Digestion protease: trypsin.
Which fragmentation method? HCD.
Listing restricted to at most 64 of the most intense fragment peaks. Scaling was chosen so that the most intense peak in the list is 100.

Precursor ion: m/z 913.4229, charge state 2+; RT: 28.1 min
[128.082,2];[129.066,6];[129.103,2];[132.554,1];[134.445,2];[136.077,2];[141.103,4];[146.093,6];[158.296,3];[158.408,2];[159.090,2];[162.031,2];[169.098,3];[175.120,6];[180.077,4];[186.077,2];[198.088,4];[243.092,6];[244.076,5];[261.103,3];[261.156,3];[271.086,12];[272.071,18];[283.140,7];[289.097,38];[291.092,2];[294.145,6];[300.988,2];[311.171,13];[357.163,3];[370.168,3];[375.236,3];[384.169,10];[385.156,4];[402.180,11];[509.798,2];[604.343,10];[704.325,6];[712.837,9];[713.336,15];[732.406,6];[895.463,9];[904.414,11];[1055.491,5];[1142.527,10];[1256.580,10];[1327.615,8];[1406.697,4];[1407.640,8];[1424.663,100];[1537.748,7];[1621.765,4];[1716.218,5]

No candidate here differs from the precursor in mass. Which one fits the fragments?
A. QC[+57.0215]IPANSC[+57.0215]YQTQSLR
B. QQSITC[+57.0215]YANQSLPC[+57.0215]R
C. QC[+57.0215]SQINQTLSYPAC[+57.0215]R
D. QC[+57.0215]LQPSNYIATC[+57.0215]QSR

QC[+57.0215]IPANSC[+57.0215]YQTQSLR, option A. Ion matches (b and y): 14 for A, 1 for B, 3 for C and 6 for D.

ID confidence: 0.99
Ion assignments: 136.077 (imm(Y)), 141.103 (internal PA-CO), 169.098 (internal PA), 175.120 (y1), 261.103 (a2), 271.086 (b2-H2O), 272.071 (b2-NH3), 283.140 (internal PAN), 289.097 (b2), 375.236 (y3), 384.169 (b3-H2O), 385.156 (b3-NH3), 402.180 (b3), 604.343 (y5), 704.325 (y12-NH3²⁺), 712.837 (y12²⁺), 713.336 (y12²⁺+i), 732.406 (y6), 895.463 (y7), 904.414 (precursor-H2O²⁺), 1055.491 (y8), 1142.527 (y9), 1256.580 (y10), 1327.615 (y11), 1407.640 (y12-NH3), 1424.663 (y12), 1537.748 (y13)